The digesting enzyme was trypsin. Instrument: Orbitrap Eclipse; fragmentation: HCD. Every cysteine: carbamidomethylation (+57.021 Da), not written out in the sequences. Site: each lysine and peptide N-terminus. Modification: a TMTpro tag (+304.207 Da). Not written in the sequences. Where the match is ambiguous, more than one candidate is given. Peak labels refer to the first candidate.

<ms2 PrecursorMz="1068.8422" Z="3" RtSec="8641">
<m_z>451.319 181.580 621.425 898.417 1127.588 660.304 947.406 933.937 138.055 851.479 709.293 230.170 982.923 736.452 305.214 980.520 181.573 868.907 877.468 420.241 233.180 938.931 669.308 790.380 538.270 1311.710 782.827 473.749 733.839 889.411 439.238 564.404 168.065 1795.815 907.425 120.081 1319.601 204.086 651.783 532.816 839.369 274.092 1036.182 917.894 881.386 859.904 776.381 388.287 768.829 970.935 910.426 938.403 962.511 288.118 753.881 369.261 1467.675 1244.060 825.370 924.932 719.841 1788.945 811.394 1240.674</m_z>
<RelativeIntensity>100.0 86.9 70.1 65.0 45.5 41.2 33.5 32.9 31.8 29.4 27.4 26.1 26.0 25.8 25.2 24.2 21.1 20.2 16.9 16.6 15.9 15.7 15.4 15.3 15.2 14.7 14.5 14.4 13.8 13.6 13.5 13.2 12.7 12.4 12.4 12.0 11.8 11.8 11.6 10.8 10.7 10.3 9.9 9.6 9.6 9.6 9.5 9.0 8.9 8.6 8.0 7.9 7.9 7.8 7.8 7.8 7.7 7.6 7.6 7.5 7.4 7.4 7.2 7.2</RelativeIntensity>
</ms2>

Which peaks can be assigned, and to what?
451.319	y1 +K
564.404	y2 +I
621.425	y3 +G
736.452	y4 +D
851.479	y5 +D
980.520	y6 +E
1127.588	y7 +F
1240.674	y8 +I
1311.710	y9 +A
420.241	b1 +D
877.468	b5
439.238	b5(2+)
651.783	b8(2+) +S(+79.97)EE
709.293	b9(2+) +D
782.827	b10(2+) +F
839.369	b11(2+) +L
947.406	b13(2+) +TD
982.923	b14(2+) +A
962.511	y6-H2O
473.749	b6-H3PO4(2+)
538.270	b7-H3PO4(2+)
1319.601	b9-H3PO4
660.304	b9-H3PO4(2+)
733.839	b10-H3PO4(2+)
790.380	b11-H3PO4(2+)
881.386	b12-NH3(2+)
1795.815	b13-H3PO4
898.417	b13-H3PO4(2+)
938.403	b13-H2O(2+)
933.937	b14-H3PO4(2+)
1036.182	precursor-H3PO4(3+)
288.118	internal-TDA
120.081	immonium F
305.214	intact tag

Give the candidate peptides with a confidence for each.
DSVRDS(+79.97)EEDFLTDAIFEDDGIK 99%